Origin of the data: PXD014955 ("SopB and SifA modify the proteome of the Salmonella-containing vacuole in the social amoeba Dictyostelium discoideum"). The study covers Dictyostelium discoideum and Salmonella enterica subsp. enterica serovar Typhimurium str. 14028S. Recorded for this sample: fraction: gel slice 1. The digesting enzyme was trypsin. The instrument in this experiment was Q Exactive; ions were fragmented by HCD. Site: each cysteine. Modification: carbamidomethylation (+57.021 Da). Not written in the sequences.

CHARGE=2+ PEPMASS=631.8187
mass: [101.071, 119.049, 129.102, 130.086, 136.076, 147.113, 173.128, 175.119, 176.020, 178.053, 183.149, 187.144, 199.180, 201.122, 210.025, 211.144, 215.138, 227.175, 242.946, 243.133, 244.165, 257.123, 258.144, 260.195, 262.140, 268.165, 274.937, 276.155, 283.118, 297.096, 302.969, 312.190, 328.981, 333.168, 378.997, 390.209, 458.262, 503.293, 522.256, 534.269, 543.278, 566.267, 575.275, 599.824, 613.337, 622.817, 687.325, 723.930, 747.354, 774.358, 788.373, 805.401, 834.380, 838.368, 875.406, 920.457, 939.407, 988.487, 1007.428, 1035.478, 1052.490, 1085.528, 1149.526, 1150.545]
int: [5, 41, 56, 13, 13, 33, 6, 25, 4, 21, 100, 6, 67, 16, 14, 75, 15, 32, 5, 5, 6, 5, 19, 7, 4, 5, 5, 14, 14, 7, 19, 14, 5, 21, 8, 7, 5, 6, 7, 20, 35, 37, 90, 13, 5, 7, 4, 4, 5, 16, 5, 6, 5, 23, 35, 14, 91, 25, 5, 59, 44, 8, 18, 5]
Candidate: IPLTSNDM[+15.9949]VEK
Est. probability: 0.99
Alternatives: nothing close
Elemental formula: C53H91N13O20S
Calculated mass: 1261.6224 Da
Matched intensity: 57%
Cleavages seen: 6 of 10
Organism: Dictyostelium discoideum
Observed mass: 1261.623 Da
Matched peaks:
- y1-18, 129.102
- y1-17, 130.086
- y1, 147.113
- a2, 183.149
- internal LT-28, 187.144
- b2, 211.144
- internal LT, 215.138
- y2-18, 258.144
- y2, 276.155
- internal PLT, 312.190
- y4-64, 458.262
- y4, 522.256
- y10-64(2+), 543.278
- y10-18(2+), 566.267
- y10(2+), 575.275
- precursor-18(2+), 622.817
- y6-64, 687.325
- y7-64, 774.358
- y8-64, 875.406
- y8, 939.407
- y9-64, 988.487
- y9, 1052.490